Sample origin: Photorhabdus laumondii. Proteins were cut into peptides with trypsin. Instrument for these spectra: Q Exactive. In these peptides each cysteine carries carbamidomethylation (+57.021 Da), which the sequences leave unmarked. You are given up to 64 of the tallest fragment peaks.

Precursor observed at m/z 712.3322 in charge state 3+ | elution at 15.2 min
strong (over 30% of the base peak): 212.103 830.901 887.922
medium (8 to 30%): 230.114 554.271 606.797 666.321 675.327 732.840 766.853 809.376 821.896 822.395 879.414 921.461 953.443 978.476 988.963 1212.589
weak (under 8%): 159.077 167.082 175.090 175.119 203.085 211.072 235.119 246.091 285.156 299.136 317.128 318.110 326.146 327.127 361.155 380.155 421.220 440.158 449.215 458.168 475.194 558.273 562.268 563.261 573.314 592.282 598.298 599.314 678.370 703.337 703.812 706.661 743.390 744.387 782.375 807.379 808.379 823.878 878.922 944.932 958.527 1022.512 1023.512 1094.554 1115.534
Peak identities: 678.370 = y6; 921.461 = y9; 978.476 = y10; 1115.534 = y11; 558.273 = y11 2+; 1212.589 = y12; 606.797 = y12 2+; 675.327 = y13 2+; 732.840 = y14 2+; 782.375 = y15 2+; 830.901 = y16 2+; 887.922 = y17 2+; 953.443 = y18 2+; 988.963 = y19 2+; 159.077 = b2; 230.114 = b3; 361.155 = b4; 475.194 = b5; 666.321 = y13-H2O 2+; 821.896 = y16-H2O 2+; 822.395 = y16-NH3 2+; 878.922 = y17-H2O 2+; 879.414 = y17-NH3 2+; 944.932 = y18-NH3 2+; 212.103 = b3-H2O; 458.168 = b5-NH3; 706.661 = prec-NH3 3+; 175.090 = int(AM-CO); 203.085 = int(AM); 235.119 = int(HP); 246.091 = int(MN); 317.128 = int(AMN); 449.215 = int(PVDH)
Sequences that fit:
  GTAMNPVDHPHGGGEGRNFGK	firm
Mods: none; Theoretical neutral mass: 2133.9763 Da; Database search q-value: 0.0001; Protein: Large ribosomal subunit protein uL2 (rplB, Q7MYF4); Protein positions: 222-242; Protein's organism: Photorhabdus laumondii; Observed mass: 2133.975 Da; Order not shown by the fragments: G1-T2, G13-E15, G16-K21